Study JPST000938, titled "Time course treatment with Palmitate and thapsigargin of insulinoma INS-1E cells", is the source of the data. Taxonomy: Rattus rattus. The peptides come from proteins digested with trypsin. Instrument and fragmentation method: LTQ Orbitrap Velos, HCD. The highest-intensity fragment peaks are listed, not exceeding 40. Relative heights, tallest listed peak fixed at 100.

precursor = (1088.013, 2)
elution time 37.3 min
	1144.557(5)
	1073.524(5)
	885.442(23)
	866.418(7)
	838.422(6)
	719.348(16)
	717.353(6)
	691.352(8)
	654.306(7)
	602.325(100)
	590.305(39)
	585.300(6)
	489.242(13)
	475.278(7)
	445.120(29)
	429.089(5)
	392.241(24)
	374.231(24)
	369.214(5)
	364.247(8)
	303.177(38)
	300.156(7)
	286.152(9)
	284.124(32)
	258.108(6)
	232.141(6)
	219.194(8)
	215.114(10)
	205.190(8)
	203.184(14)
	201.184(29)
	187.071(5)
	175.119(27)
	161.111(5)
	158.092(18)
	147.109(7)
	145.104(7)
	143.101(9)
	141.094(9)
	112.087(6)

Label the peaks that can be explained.
175.119  y1
232.141  y2
303.177  y3
489.242  y5
602.325  y6
717.353  y7
885.442  y9
1073.524  y11
1144.557  y12
392.241  b1
654.306  b3
158.092  y1-NH3
215.114  y2-NH3
286.152  y3-NH3
585.300  y6-NH3
475.278  b2-CH4SO
590.305  b3-CH4SO
719.348  b4-CH4SO
866.418  b5-CH4SO
364.247  a1
187.071  internal AD
258.108  internal GEA
284.124  internal PAD
300.156  internal ADL
112.087  immonium R-NH3

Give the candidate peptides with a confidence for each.
[iTRAQ8plex]-SM[Oxidation]DEFTASTPADLGEAGR (almost certain, 99%)

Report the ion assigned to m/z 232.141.
m/z 232.141 is labelled y2, which refers to the last 2 residues (GR), charge 1+.